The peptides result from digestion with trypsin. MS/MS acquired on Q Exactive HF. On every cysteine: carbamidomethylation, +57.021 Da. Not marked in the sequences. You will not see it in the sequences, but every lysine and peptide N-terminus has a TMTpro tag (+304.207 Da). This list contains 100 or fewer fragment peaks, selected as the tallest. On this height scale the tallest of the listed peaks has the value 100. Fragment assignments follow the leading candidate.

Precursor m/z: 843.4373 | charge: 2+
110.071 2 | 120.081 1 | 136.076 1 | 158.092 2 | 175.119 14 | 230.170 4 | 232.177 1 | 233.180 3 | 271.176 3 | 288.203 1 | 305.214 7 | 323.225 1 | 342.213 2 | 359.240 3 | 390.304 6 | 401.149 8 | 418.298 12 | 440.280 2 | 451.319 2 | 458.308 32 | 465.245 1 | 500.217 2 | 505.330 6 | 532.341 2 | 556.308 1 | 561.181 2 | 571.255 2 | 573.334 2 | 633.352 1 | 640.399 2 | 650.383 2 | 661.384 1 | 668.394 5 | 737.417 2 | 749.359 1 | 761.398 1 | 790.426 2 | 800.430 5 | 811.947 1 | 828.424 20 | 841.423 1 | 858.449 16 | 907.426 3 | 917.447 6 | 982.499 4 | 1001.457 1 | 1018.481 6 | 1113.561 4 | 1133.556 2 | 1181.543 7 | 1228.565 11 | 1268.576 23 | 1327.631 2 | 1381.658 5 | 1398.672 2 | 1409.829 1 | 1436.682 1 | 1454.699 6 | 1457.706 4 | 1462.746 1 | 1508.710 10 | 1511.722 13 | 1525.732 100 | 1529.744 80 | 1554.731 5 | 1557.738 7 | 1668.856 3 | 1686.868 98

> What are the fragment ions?
136.076 [immonium Y]; 158.092 [y1-17]; 175.119 [y1]; 271.176 [y2-17]; 288.203 [y2]; 305.214 [cleaved tag]; 342.213 [y3-17]; 359.240 [y3]; 390.304 [a1]; 401.149 [int PGMD]; 418.298 [b1]; 458.308 [y4]; 500.217 [int PGMDV]; 505.330 [b2]; 556.308 [y5-17]; 571.255 [int PGMDVA]; 573.334 [y5]; 640.399 [a3]; 650.383 [b3-18]; 668.394 [b3]; 761.398 [y7]; 800.430 [a4]; 828.424 [b4]; 841.423 [y8-17]; 858.449 [y8]; 982.499 [b6]; 1001.457 [y9-17]; 1018.481 [y9]; 1181.543 [y10]; 1228.565 [b8]; 1268.576 [y11]; 1327.631 [b9]; 1398.672 [b10]

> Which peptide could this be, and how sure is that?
{"LSYCPGMDVALR": 0.99}

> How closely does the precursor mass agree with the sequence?
We calculate m/z 843.4373, so the error is -0.1 ppm.

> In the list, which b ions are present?
b1, b2, b3, b4, b6, b8, b9 and b10.

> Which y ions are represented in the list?
y1, y2, y3, y4, y5, y7, y8, y9, y10 and y11.

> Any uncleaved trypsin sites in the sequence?
No, none.